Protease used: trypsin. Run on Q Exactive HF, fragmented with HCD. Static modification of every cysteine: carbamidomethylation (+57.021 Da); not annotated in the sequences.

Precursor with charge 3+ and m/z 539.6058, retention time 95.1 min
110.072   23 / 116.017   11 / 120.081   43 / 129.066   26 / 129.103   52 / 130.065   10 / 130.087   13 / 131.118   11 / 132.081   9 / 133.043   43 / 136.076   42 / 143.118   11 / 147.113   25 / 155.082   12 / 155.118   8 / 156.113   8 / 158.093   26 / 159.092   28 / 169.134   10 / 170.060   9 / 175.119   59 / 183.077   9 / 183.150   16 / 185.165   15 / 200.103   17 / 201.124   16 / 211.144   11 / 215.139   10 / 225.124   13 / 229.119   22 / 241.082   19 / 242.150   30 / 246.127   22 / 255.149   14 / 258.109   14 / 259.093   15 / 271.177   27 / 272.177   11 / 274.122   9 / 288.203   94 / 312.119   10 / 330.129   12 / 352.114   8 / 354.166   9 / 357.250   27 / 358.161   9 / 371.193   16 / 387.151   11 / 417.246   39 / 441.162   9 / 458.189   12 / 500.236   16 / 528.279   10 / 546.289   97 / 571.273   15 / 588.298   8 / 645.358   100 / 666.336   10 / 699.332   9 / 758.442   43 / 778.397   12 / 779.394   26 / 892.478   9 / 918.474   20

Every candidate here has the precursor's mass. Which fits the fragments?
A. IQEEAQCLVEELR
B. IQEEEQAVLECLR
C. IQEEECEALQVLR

A; IQEEAQCLVEELR. b and y ions that find a matching peak: 12 for A, 5 for B and 5 for C.

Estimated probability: 99%
Peak annotations: y1 175.12, y2 288.20, y3 417.25, y4 546.29, y5 645.36, y6 758.44, y7 918.47, b2 242.15, b3 371.19, b4 500.24, b5 571.27, b6 699.33, y1-NH3 158.09, y2-NH3 271.18, y4-H2O 528.28, b2-NH3 225.12, b3-NH3 354.17, internal-AQ 200.10, internal-VE-CO 201.12, internal-VE 229.12, internal-EE-H2O 241.08, internal-CL-CO 246.13, internal-QE 258.11, internal-EE 259.09, internal-CL 274.12, internal-EEA-H2O 312.12, internal-EEA 330.13, internal-VEE 358.16, internal-QEE 387.15, internal-QEEA 458.19, immonium C(cam) 133.04